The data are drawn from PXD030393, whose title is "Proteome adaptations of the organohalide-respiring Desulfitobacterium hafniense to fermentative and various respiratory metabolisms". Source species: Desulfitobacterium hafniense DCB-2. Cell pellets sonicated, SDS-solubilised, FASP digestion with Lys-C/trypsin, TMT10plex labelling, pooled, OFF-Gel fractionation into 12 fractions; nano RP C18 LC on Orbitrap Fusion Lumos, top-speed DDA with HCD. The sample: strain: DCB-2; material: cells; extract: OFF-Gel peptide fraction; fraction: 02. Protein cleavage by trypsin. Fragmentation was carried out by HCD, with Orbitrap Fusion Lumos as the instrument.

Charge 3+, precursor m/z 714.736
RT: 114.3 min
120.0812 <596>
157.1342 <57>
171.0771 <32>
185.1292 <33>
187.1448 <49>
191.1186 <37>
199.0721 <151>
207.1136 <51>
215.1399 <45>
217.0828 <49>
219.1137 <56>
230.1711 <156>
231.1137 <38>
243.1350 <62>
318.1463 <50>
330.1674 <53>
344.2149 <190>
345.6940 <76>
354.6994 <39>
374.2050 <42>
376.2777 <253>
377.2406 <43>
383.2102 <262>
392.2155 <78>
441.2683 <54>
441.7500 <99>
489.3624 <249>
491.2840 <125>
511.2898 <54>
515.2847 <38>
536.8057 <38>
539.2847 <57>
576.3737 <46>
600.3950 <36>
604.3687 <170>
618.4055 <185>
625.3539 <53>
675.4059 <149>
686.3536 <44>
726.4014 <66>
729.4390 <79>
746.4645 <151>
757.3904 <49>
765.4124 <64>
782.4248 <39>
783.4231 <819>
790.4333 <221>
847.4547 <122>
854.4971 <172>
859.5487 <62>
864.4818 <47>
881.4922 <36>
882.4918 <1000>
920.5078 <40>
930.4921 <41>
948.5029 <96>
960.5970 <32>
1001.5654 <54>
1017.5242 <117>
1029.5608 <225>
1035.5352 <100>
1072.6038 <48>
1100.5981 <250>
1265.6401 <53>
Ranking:
1. [TMT6plex]-FNLADGTSFTLQELK[TMT6plex]	high
Modified residues: a TMT 6/10/11-plex tag on the N-terminus and a TMT 6/10/11-plex tag on K15
Share of listed intensity explained: 40%
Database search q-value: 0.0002
Protein's organism: Desulfitobacterium hafniense
Measured neutral mass: 2141.186 Da
Order not fixed by the main ion series: none
Interpreted peaks: 120.0812 imm(F), 230.1711 intact tag, 376.2777 y_1, 377.2406 b_1, 489.3624 y_2, 491.2840 b_2, 576.3737 a_3, 600.3950 y_3-H2O, 604.3687 b_3, 618.4055 y_3, 675.4059 b_4, 729.4390 y_4-NH3, 746.4645 y_4, 790.4333 b_5, 847.4547 b_6, 859.5487 y_5, 920.5078 a_7, 930.4921 b_7-H2O, 948.5029 b_7, 960.5970 y_6, 1017.5242 b_8-H2O, 1035.5352 b_8, 1265.6401 b_10-H2O